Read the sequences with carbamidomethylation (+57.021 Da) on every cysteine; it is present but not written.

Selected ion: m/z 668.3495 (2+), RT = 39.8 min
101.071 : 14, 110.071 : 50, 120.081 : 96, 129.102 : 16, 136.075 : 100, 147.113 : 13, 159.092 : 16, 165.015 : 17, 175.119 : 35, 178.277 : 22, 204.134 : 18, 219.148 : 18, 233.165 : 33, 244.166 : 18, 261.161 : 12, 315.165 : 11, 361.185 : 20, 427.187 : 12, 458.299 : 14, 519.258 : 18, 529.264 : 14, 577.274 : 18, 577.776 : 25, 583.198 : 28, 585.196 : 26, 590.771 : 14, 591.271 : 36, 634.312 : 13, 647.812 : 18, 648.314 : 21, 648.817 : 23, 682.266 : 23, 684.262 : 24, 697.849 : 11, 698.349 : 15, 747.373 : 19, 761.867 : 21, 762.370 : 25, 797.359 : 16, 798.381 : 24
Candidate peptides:
1. IFQTVDLWEGK (confidence 85%)
Mods: none | Calculated mass: 1334.6871 Da | Matched intensity: 29% | Bond coverage: 5 of 10 | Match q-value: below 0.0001 | Measured neutral mass: 1334.684 Da | Peptide ends: one end was not made by the enzyme | Order not shown by the fragments: I1-F2, Q3-V5, D6-L7, W8-E9
What each peak is:
m/z 147.113: y1
m/z 204.134: y2
m/z 519.258: y4
m/z 747.373: y6
m/z 261.161: b2
m/z 129.102: y1-H2O
m/z 315.165: y3-H2O
m/z 529.264: y9-H2O++
m/z 233.165: a2
m/z 101.071: imm Q
m/z 120.081: imm F
m/z 159.092: imm W

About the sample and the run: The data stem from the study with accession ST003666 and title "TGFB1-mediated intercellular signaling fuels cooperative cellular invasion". The sample comes from Homo sapiens. Conditioned media from leader and follower cultures; label-free LC-MS/MS proteomics on Orbitrap Fusion Lumos, searched against human UniProtKB/Swiss-Prot. The sample: material: conditioned medium; strain: follower subpopulation. Peptides were generated by digestion with trypsin. Peptides were fragmented with HCD and the spectra were recorded on Thermo Orbitrap Fusion Lumos Tribrid.